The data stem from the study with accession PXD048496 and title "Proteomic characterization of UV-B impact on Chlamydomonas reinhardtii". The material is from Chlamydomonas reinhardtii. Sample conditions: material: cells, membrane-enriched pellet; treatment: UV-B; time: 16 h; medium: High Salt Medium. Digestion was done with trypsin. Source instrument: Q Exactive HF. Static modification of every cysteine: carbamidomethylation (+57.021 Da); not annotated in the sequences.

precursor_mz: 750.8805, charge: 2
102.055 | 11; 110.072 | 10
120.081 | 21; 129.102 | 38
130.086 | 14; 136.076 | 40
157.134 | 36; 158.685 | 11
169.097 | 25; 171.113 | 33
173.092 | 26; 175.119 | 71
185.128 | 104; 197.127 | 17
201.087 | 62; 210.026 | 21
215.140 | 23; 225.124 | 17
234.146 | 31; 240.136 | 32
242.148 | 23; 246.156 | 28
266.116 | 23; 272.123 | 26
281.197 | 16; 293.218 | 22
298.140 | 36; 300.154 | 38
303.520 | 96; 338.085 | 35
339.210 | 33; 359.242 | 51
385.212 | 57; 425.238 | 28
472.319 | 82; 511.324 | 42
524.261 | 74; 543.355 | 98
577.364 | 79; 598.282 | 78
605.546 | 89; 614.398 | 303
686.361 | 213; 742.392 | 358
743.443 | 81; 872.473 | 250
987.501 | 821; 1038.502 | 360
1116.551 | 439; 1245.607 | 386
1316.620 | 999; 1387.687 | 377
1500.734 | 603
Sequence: IAAEEDEEAAILAR
Conf.: 0.99
Could also be: none in contention
Modified residues: none
Calculated mass: 1499.7468 Da
Share of listed intensity explained: 63%
Protein: U3 small nucleolar RNA-associated protein 13 C-terminal domain-containing protein (CHLRE_07g344050v5, A0A2K3DKU8)
Location: 980-993
Organism: Chlamydomonas reinhardtii
Fragment ions: Imm-E (102.055) | a2+ (157.134) | int(AE-CO) (173.092) | y1+ (175.119) | b2+ (185.128) | int(AE) (201.087) | y2+ (246.156) | int(AAE) (272.123) | y3+ (359.242) | b4+ (385.212) | y4+ (472.319) | y5+ (543.355) | y6+ (614.398) | y7+ (743.443) | y8+ (872.473) | y9+ (987.501) | y10+ (1116.551) | y11+ (1245.607) | y12+ (1316.620) | y13+ (1387.687)